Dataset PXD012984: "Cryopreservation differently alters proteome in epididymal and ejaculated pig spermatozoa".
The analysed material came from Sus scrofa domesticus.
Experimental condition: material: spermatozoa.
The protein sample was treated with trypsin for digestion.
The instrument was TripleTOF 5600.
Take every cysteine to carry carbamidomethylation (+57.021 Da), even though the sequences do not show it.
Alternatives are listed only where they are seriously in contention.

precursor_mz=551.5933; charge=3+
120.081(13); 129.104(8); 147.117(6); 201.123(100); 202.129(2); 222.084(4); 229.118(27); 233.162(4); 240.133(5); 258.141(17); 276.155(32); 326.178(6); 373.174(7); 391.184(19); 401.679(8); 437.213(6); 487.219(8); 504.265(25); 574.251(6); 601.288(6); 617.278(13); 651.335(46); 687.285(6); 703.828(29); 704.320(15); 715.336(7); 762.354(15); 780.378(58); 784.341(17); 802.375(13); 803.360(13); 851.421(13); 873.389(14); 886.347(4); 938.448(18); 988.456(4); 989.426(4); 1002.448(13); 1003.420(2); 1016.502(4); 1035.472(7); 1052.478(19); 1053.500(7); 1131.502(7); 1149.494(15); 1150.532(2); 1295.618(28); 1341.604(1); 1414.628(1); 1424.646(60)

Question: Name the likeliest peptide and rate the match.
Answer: DLEDKNSAEFIDEK
Probability correct: 99%
Close rivals: -

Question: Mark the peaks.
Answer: y2 at 276.155, y3 at 391.184, y4 at 504.265, y5 at 651.335, y6 at 780.378, y7 at 851.421, y8 at 938.448, y9 at 1052.478, y11 at 1295.618, y12 at 1424.646, b2 at 229.118, b5 at 601.288, b6 at 715.336, b7++ at 401.679, b8 at 873.389, b9 at 1002.448, b10 at 1149.494, y1-H2O at 129.104, y2-H2O at 258.141, y3-H2O at 373.174, y6-H2O at 762.354, y9-NH3 at 1035.472, y12-H2O++ at 703.828, y12-NH3++ at 704.320, b7-H2O at 784.341, b10-H2O at 1131.502, a2 at 201.123, imm(F) at 120.081

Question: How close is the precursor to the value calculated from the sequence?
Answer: The calculated m/z equals 551.5932; accordingly, the error equals +0.2 ppm.

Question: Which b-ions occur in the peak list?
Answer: b2, b5, b6, b7, b8, b9 and b10.

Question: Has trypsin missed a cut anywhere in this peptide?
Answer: 1 skipped, after K5.